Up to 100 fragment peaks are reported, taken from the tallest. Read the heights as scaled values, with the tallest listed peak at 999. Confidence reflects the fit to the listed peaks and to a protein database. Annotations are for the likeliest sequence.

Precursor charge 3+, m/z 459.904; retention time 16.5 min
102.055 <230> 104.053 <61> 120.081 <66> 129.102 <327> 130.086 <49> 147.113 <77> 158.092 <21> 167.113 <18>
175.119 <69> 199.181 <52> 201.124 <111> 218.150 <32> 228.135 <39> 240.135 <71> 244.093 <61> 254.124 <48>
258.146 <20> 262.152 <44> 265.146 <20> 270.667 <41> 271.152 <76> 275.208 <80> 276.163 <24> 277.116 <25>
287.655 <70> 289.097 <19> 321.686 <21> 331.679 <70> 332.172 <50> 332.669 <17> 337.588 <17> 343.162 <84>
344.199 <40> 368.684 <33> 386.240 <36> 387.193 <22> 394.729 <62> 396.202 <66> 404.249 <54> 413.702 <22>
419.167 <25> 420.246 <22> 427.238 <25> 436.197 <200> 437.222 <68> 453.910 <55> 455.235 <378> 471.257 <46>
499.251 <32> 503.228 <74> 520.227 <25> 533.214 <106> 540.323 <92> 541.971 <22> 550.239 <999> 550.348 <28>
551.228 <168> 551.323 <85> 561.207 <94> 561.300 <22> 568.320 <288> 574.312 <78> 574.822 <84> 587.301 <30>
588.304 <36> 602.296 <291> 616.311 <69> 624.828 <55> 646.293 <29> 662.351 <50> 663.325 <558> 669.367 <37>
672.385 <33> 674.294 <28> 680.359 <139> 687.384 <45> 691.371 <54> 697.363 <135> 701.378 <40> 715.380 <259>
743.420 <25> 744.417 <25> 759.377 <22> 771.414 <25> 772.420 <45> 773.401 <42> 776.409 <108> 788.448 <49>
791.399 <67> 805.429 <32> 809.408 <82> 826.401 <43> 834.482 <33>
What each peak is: 104.053 (imm M) | 158.092 (y1-NH3) | 175.119 (y1) | 228.135 (int(GAV)) | 244.093 (int(DGA)) | 262.152 (y2) | 343.162 (int(DGAV)) | 419.167 (y3-NH3) | 436.197 (y3) | 503.228 (b5) | 533.214 (y4-NH3) | 550.239 (y4) | 602.296 (b6) | 646.293 (y5-NH3) | 663.325 (y5) | 687.384 (a7) | 697.363 (b7-H2O) | 715.380 (b7) | 759.377 (y6-NH3) | 776.409 (y6)
Shortlist:
1. MKDGAVLINC[Propionamide]SR, 90%
Mods: propionamide on C10 | Formula: C56H100N18O18S2 | Monoisotopic mass: 1376.6904 Da | Source protein: D-3-phosphoglycerate dehydrogenase (Amuc_0705, B2UQ07) | Location: 219-230 | Protein's organism: Akkermansia muciniphila | Order taken from the database: M1-A5

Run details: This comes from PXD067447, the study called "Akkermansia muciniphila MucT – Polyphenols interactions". The sample analysed here came from Akkermansia muciniphila ATCC BAA-835. Recorded for this sample: strain: MucT (ATCC BAA-835); material: cells; medium: basal medium; treatment: vehicle control; time: 21 h. Enzyme used for proteolysis: trypsin. Spectra were acquired by HCD fragmentation; the instrument was Orbitrap Exploris 480.